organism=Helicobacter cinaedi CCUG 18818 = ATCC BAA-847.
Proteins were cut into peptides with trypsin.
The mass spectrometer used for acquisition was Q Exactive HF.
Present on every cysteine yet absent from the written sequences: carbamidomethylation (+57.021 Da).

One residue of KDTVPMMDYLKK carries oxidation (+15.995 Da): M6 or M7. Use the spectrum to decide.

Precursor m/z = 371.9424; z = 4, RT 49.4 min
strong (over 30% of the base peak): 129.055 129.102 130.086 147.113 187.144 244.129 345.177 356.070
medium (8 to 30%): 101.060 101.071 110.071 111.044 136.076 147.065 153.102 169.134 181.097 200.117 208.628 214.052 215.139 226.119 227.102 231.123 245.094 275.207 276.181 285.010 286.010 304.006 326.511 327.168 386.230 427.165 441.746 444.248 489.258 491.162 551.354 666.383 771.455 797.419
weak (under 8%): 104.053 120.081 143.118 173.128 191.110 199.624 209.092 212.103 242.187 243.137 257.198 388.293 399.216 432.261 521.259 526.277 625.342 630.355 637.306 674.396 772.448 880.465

With the modification on M6 there is a fit to y6++ at 399.216 and y6 at 797.419; with it on M7 there is not. M6 is the modified position, so the peptide reads KDTVPM[Oxidation]MDYLKK.

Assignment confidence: 98%
Fragment matches:
147.11 y1 +K
275.21 y2 +K
388.29 y3 +L
551.35 y4 +Y
276.18 y4++
666.38 y5 +D
797.42 y6 +M
399.22 y6++
521.26 y8++ +PM[Oxidation]
244.13 b2 +KD
345.18 b3 +T
444.25 b4 +V
129.10 y1-H2O
130.09 y1-NH3
257.20 y2-H2O
880.47 y7-CH4SO
489.26 y8-CH4SO++
226.12 b2-H2O
227.10 b2-NH3
327.17 b3-H2O
491.16 int(PM[Oxidation]MD)
104.05 immonium M
136.08 immonium Y